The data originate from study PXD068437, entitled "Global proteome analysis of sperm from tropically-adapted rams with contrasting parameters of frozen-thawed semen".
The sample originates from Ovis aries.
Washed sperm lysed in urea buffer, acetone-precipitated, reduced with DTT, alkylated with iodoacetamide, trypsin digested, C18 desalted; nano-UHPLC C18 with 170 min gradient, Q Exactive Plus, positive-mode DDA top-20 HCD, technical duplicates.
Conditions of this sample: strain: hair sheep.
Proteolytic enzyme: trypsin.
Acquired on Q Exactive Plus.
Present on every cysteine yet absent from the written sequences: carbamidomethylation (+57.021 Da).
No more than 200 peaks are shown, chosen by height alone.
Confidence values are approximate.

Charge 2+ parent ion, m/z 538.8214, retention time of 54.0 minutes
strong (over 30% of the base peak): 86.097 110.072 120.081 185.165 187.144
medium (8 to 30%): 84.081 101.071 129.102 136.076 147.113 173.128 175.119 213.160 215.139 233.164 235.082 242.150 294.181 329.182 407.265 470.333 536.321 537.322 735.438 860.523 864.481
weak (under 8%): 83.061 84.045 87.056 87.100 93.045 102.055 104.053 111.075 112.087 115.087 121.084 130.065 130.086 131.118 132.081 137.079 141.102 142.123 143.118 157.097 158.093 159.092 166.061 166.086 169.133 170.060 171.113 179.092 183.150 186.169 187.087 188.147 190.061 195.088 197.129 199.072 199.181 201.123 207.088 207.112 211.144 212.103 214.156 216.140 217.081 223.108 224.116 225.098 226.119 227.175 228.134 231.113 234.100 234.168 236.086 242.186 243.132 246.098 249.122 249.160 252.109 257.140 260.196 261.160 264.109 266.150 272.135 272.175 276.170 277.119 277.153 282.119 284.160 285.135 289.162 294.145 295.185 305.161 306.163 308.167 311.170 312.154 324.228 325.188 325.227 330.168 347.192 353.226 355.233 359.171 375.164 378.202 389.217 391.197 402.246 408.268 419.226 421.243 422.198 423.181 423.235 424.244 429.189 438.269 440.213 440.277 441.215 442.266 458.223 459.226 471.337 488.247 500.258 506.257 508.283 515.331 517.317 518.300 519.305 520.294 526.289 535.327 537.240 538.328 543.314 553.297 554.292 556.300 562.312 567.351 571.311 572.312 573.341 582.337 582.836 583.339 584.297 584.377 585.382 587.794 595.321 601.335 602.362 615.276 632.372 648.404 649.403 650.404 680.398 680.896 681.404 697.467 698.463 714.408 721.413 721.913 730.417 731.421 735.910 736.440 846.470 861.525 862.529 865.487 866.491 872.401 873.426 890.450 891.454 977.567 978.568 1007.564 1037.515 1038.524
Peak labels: 147.113: y1 | 294.181: y2 | 407.265: y3 | 535.327: y4 | 648.404: y5 | 735.438: y6 | 864.481: y7 | 977.567: y8 | 213.160: b2 | 129.102: y1-H2O | 130.086: y1-NH3 | 276.170: y2-H2O | 277.153: y2-NH3 | 517.317: y4-H2O | 518.300: y4-NH3 | 846.470: y7-H2O | 185.165: a2 | 311.170: int SIQ-H2O | 312.154: int LES-H2O | 329.182: int SIQ | 330.168: int LES | 355.233: int IQI | 389.217: int QIF | 442.266: int SIQI | 458.223: int ESIQ | 84.045: imm. E-H2O | 84.081: imm. K-NH3 | 86.097: imm. L/I | 101.071: imm. Q | 102.055: imm. E | 120.081: imm. F | 87.100: imm. L/I M+1 | 121.084: imm. F M+1 | 186.169: a2 M+1 | 295.185: y2 M+1 | 408.268: y3 M+1 | 459.226: int ESIQ M+1 | 519.305: y4-NH3 M+1 | 736.440: y6 M+1 | 865.487: y7 M+1 | 866.491: y7 M+2 | 978.568: y8 M+1
Peptide call: VLESIQIFK, 0.99
Share of listed intensity explained: 42%; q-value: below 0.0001
Probably co-isolated: TIYLNPLLK/2 at m/z 537.83, with 215.139: b2 | 260.196: y2 | 378.202: b3 | 470.333: y4 | 584.377: y5 | 860.523: y7